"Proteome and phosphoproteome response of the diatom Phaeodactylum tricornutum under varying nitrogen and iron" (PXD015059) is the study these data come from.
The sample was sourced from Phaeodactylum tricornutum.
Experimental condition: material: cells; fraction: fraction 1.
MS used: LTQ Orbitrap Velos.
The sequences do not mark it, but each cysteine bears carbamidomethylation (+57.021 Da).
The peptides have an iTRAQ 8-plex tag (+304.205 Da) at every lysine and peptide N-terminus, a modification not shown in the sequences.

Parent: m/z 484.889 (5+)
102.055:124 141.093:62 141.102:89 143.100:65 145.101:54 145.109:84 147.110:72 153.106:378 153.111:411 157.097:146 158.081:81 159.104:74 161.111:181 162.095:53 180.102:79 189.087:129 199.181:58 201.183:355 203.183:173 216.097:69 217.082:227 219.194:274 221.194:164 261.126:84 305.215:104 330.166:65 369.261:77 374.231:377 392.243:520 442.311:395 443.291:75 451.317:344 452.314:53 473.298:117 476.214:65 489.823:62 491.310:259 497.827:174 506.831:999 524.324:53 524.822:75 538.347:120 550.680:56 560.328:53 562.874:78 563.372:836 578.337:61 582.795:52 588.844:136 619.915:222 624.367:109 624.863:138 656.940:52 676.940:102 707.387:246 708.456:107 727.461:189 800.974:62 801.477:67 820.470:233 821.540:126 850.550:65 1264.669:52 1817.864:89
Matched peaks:
451.317,y1 +K
442.311,y2++ +K
506.831,y3++ +E
563.372,y4++ +I
619.915,y5++ +I
676.940,y6++ +N
727.461,y7++ +T
800.974,y8++ +M(ox)
392.243,b1 +S
491.310,b2 +V
578.337,b3 +S
707.387,b4 +E
820.470,b5 +L
497.827,y3-H2O++
473.298,b2-H2O
560.328,b3-H2O
189.087,int(SE-CO)
216.097,int(TN)
217.082,int(SE)
261.126,int(LM(ox))
330.166,int(SEL)
476.214,int(LM(ox)TN)
102.055,imm. E
305.215,cleaved tag
452.314,y1 iso1
801.477,y8++ iso1
Interpretation: SVSELM(ox)TNIIEKK
Match confidence: secure
Modifications: oxidation on M6; Matched intensity: 55%; Cleavages seen: 12 of 12; Measured neutral mass: 2419.409 Da